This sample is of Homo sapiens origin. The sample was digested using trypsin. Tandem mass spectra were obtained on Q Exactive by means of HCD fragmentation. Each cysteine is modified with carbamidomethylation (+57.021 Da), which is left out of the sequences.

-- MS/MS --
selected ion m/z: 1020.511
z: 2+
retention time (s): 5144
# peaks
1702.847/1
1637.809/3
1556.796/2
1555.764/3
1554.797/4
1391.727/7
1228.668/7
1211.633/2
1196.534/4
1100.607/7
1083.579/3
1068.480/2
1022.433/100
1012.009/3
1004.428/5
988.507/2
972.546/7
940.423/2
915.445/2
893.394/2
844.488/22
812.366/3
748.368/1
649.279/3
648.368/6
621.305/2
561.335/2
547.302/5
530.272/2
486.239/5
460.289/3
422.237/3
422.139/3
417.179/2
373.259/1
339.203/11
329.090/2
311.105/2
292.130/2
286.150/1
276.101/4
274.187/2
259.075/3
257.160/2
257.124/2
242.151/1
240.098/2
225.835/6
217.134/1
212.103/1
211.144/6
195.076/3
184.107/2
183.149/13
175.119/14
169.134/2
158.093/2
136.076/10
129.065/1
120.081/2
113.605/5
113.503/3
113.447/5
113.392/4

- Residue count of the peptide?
  17 residues in total.

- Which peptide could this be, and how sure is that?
  PIQM[+15.9949]YYQQQPVSTSVVR (firm)

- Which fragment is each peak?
  y1 at 175.119, y2 at 274.187, y3 at 373.259, y4 at 460.289, y5 at 561.335, y6 at 648.368, y8 at 844.488, y9 at 972.546, y10 at 1100.607, y11 at 1228.668, y12 at 1391.727, y13 at 1554.797, y15²⁺ at 915.445, b2 at 211.144, b3 at 339.203, b4 at 486.239, b6 at 812.366, b7 at 940.423, b8 at 1068.480, b9 at 1196.534, y1-NH3 at 158.093, y2-NH3 at 257.160, y10-NH3 at 1083.579, y11-NH3 at 1211.633, b4-CH4SO at 422.237, b6-CH4SO at 748.368, b15-CH4SO at 1702.847, a2 at 183.149, parent-NH3²⁺ at 1012.009, int. IQ at 242.151, int. QQ at 257.124, int. QM[+15.9949] at 276.101, int. YQ at 292.130, int. M[+15.9949]Y at 311.105, Y immonium at 136.076

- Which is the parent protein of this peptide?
  AT-rich interactive domain-containing protein 2 (ARID2, Q68CP9), residues 607 to 623.